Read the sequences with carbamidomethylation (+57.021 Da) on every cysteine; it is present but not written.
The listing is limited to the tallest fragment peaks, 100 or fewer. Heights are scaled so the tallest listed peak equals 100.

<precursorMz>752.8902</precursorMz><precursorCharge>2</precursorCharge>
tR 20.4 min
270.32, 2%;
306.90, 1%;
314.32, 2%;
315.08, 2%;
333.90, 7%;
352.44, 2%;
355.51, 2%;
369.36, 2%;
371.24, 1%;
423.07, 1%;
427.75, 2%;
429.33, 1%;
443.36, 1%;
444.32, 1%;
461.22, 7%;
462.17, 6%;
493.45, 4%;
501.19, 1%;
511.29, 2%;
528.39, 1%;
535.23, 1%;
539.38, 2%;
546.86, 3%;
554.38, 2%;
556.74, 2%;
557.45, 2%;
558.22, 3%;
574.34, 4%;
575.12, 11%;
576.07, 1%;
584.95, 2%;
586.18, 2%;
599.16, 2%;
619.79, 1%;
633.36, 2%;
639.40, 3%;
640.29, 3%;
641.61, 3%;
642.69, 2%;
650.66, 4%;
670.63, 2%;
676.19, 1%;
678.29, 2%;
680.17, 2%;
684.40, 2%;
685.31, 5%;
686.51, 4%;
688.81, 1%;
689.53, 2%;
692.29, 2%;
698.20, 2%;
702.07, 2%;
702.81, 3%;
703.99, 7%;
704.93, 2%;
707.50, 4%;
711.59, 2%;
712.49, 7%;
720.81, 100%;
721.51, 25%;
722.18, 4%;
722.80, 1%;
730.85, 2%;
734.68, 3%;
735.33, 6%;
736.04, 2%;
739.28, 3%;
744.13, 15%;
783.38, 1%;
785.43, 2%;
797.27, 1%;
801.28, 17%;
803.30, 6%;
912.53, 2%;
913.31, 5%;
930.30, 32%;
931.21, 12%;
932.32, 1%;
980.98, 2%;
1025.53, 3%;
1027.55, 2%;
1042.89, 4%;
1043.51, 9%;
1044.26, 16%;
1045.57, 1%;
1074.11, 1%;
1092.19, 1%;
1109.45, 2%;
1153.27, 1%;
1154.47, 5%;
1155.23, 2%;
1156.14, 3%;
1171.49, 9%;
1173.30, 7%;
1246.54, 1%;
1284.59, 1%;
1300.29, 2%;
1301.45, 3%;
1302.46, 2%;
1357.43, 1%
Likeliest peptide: M[Oxidation]GEQIEVQIEKGK, very strong, 99%
Mods: oxidation on M1
Elemental formula: C63H109N17O23S
Calculated monoisotopic mass: 1503.7603 Da
Precursor mass error: +3.7 ppm
Share of listed intensity explained: 33%
Protein match: Pyruvate carboxylase (C8U37_10548, A0A2T5IMW3)
Precursor neutral mass: 1503.766 Da
Labelled peaks:
m/z 461.22: y4
m/z 574.34: y5
m/z 801.28: y7
m/z 930.30: y8
m/z 1043.51: y9
m/z 1171.49: y10
m/z 586.18: y10++
m/z 333.90: b3
m/z 575.12: b5
m/z 703.99: b6
m/z 803.30: b7
m/z 1044.26: b9
m/z 1173.30: b10
m/z 1301.45: b11
m/z 315.08: y3-NH3
m/z 1025.53: y9-H2O
m/z 1154.47: y10-NH3
m/z 558.22: b5-NH3
m/z 576.07: b5 iso1
m/z 704.93: b6 iso1
m/z 1302.46: b11 iso1

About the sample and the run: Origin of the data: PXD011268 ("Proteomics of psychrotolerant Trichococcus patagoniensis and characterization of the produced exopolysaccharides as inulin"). Sampled organism(s): Trichococcus patagoniensis. Experimental condition: strain: DSM 18806T; material: cells; treatment: growth at 30 °C; extract: French press lysate, in-gel tryptic digest; fraction: gel slice d. The digest was prepared with trypsin. Setup: LTQ Orbitrap, CID. The fragment scans are low resolution (about ±0.5 m/z).